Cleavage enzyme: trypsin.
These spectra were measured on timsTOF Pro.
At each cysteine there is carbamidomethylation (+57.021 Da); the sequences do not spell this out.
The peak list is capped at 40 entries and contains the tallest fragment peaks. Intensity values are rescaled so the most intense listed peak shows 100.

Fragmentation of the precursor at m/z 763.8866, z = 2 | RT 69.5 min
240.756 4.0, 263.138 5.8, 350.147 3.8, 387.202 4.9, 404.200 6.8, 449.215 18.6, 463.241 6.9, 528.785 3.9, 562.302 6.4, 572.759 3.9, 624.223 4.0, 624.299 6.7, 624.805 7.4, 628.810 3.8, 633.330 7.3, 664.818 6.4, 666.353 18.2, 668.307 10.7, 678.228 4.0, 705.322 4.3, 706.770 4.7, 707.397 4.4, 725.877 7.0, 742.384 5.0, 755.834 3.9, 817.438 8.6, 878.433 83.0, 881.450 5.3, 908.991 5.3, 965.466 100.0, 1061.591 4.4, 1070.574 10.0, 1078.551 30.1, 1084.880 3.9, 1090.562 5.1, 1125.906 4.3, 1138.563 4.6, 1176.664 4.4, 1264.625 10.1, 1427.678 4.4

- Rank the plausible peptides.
  VYWLSPDYQSIR
P(correct): 0.99

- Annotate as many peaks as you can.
  666.35 = y5; 878.43 = y7; 965.47 = y8; 1078.55 = y9; 1264.63 = y10; 1427.68 = y11; 263.14 = b2; 449.22 = b3; 562.30 = b4; 624.30 = y10-NH3^2+; 350.15 = internal YW; 387.20 = internal WLS; 624.81 = y10-NH3^2+ 13C

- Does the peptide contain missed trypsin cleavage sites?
  There are none.

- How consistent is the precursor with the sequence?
  The m/z calculates to 763.8855, so the error is +1.4 ppm.

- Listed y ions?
  y5, y7, y8, y9, y10 and y11.

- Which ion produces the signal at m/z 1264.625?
  Identity of m/z 1264.625: y10 - the last 10 residues (WLSPDYQSIR), charge 1+.